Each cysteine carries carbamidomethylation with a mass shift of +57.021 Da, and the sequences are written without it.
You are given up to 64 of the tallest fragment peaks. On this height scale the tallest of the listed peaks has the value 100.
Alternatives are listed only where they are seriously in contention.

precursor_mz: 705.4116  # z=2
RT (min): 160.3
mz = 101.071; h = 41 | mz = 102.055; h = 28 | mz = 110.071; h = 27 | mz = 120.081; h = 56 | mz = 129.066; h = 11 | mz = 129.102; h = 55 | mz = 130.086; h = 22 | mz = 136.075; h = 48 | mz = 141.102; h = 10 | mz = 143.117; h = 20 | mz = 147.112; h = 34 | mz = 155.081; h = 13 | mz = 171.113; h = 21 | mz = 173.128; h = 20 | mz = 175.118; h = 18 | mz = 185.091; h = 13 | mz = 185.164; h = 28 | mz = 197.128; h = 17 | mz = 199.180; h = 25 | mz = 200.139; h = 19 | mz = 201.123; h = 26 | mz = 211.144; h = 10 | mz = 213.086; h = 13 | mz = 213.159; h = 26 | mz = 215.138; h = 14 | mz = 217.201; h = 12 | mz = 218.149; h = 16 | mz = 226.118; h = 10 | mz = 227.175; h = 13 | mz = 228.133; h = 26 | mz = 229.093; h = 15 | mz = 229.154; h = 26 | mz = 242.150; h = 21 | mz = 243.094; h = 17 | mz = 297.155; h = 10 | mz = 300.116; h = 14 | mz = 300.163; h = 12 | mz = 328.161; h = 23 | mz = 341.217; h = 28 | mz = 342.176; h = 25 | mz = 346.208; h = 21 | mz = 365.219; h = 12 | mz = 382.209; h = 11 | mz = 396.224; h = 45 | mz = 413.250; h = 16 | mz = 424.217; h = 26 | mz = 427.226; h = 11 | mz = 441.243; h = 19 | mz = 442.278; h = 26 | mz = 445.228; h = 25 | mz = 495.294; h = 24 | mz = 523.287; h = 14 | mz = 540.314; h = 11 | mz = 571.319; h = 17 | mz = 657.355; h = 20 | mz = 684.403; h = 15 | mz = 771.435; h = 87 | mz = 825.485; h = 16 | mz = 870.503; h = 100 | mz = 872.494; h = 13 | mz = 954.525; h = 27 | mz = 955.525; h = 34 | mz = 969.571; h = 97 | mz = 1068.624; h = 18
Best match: LGGNVVVSLEGRPL
Probability: 99%
Could also be: -
Mods: none; Chemical formula: C62H108N18O19; Error: +3.4 ppm; Intensity explained: 40%; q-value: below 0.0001; Stretches of unproven order: L1-G2, G11-R12, P13-L14
Assigned peaks:
mz = 101.071; h = 41; ann = ? | mz = 102.055; h = 28; ann = Imm-E | mz = 110.071; h = 27; ann = ? | mz = 120.081; h = 56; ann = ? | mz = 129.066; h = 11; ann = ? | mz = 129.102; h = 55; ann = ? | mz = 130.086; h = 22; ann = ? | mz = 136.075; h = 48; ann = ? | mz = 141.102; h = 10; ann = ? | mz = 143.117; h = 20; ann = a2 | mz = 147.112; h = 34; ann = ? | mz = 155.081; h = 13; ann = ? | mz = 171.113; h = 21; ann = b2 | mz = 173.128; h = 20; ann = ? | mz = 175.118; h = 18; ann = ? | mz = 185.091; h = 13; ann = ? | mz = 185.164; h = 28; ann = ? | mz = 197.128; h = 17; ann = ? | mz = 199.180; h = 25; ann = ? | mz = 200.139; h = 19; ann = a3 | mz = 201.123; h = 26; ann = ? | mz = 211.144; h = 10; ann = y2-H2O | mz = 213.086; h = 13; ann = ? | mz = 213.159; h = 26; ann = ? | mz = 215.138; h = 14; ann = ? | mz = 217.201; h = 12; ann = ? | mz = 218.149; h = 16; ann = ? | mz = 226.118; h = 10; ann = ? | mz = 227.175; h = 13; ann = ? | mz = 228.133; h = 26; ann = b3 | mz = 229.093; h = 15; ann = int GGN | mz = 229.154; h = 26; ann = y2 | mz = 242.150; h = 21; ann = ? | mz = 243.094; h = 17; ann = ? | mz = 297.155; h = 10; ann = ? | mz = 300.116; h = 14; ann = ? | mz = 300.163; h = 12; ann = ? | mz = 328.161; h = 23; ann = int GGNV | mz = 341.217; h = 28; ann = ? | mz = 342.176; h = 25; ann = b4 | mz = 346.208; h = 21; ann = ? | mz = 365.219; h = 12; ann = ? | mz = 382.209; h = 11; ann = ? | mz = 396.224; h = 45; ann = ? | mz = 413.250; h = 16; ann = a5 | mz = 424.217; h = 26; ann = b5-NH3 | mz = 427.226; h = 11; ann = ? | mz = 441.243; h = 19; ann = b5 | mz = 442.278; h = 26; ann = y4 | mz = 445.228; h = 25; ann = ? | mz = 495.294; h = 24; ann = ? | mz = 523.287; h = 14; ann = b6-NH3 | mz = 540.314; h = 11; ann = b6 | mz = 571.319; h = 17; ann = y5 | mz = 657.355; h = 20; ann = ? | mz = 684.403; h = 15; ann = y6 | mz = 771.435; h = 87; ann = y7 | mz = 825.485; h = 16; ann = ? | mz = 870.503; h = 100; ann = y8 | mz = 872.494; h = 13; ann = ? | mz = 954.525; h = 27; ann = ? | mz = 955.525; h = 34; ann = ? | mz = 969.571; h = 97; ann = y9 | mz = 1068.624; h = 18; ann = ?

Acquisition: The sample comes from Danio rerio. The sample: material: whole brain homogenate. Protein digestion was performed with trypsin. Recorded on Q Exactive.